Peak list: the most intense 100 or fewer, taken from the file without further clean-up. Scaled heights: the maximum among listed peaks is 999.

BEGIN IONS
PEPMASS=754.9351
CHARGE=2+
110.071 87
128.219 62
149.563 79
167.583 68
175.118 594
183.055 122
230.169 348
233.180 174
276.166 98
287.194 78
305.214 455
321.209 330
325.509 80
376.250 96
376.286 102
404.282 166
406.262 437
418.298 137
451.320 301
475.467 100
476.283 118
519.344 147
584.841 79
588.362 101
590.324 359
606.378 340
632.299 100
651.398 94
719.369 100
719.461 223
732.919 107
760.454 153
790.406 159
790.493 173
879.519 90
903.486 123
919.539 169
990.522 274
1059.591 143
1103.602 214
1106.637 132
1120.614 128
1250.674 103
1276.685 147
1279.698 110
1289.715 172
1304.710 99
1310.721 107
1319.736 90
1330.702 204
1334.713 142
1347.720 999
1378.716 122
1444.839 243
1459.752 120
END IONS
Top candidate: [TMTpro]-TLSLAENSLTR
Confidence: 99%
Could also be: none
Monoisotopic mass: 1507.8531 Da
Error: +1.7 ppm
Intensity explained: 42%
Source protein: Transforming growth factor beta activator LRRC32 (Lrrc32, G3XA59)
Position in protein: 154-164
Species: Mus musculus
Stretches of unproven order: none
Peak annotations:
y1	175.12
y2	276.17
y4	476.28
y5	590.32
y6	719.37
y7	790.41
y8	903.49
y9	990.52
y10	1103.60
b1	406.26
b2	519.34
b3	606.38
b4	719.46
b5	790.49
b6	919.54
b8	1120.61
b3-18	588.36
intact tag	305.21

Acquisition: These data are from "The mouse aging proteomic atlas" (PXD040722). The sample under study is from Mus musculus. Conditions of this sample: strain: C57BL/6J; genotype: wild type; mixed in run: ages 6, 15, 24 and 30 months. Proteins were subjected to digestion with trypsin. Instrument for these spectra: Orbitrap Fusion Lumos.